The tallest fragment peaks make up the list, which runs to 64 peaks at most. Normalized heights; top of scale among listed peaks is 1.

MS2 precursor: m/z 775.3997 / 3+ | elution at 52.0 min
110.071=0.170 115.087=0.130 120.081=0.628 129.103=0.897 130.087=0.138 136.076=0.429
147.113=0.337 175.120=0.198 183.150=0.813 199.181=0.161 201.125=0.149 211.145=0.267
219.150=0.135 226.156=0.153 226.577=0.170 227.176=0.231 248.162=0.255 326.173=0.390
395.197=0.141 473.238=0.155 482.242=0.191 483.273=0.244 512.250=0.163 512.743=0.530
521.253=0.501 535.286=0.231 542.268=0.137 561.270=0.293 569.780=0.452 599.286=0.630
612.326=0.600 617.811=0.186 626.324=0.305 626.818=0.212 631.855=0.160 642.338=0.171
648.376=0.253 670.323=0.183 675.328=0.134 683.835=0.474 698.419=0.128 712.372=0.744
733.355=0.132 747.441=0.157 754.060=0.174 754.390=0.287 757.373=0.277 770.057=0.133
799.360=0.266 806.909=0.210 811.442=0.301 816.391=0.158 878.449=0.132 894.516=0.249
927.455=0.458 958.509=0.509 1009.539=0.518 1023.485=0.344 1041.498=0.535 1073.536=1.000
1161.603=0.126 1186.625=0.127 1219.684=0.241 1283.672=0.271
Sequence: GGSGGPKEEKNPIDFVLGFM(ox)TK - very strong, 99%
PTMs: oxidation on M20
Calculated monoisotopic mass: 2323.1518 Da
Error: +10.9 ppm
Cleavages seen: 14 of 21
Order taken from the database: G1-E8
Interpreted peaks:
120.081 imm(F)
129.103 y1-H2O
130.087 y1-NH3
147.113 y1
183.150 int(PI-CO)
211.145 int(PI)
226.156 int(PK)
248.162 y2
326.173 int(PID)
395.197 y3
473.238 int(PIDF)
512.250 b11-H2O 2+
512.743 b11-NH3 2+
521.253 b11 2+
535.286 y5-CH4SO
542.268 y4
561.270 b12-NH3 2+
569.780 b12 2+
599.286 y5
617.811 b13-NH3 2+
626.324 b13 2+
642.338 y11 2+
648.376 y6-CH4SO
670.323 b8
675.328 b14-NH3 2+
683.835 b14 2+
712.372 y6
747.441 y7-CH4SO
754.060 parent-CH4SO 3+
754.390 parent-CH4SO 3+ iso1
757.373 b15 2+
799.360 b9
806.909 b16 2+
811.442 y7
894.516 y8-CH4SO
927.455 b10
958.509 y8
1009.539 y9-CH4SO
1023.485 b11-H2O
1041.498 b11
1073.536 y9
1186.625 y10
1283.672 y11

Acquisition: The sample was obtained from Arabidopsis thaliana. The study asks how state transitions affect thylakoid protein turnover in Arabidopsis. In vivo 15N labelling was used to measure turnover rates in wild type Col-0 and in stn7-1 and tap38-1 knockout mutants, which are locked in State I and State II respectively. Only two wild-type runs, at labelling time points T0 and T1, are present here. Sample conditions: strain: Col-0; genotype: wild type; treatment: 15N metabolic labelling. Proteolysis: trypsin. Data were collected with HCD fragmentation on Orbitrap Exploris 240.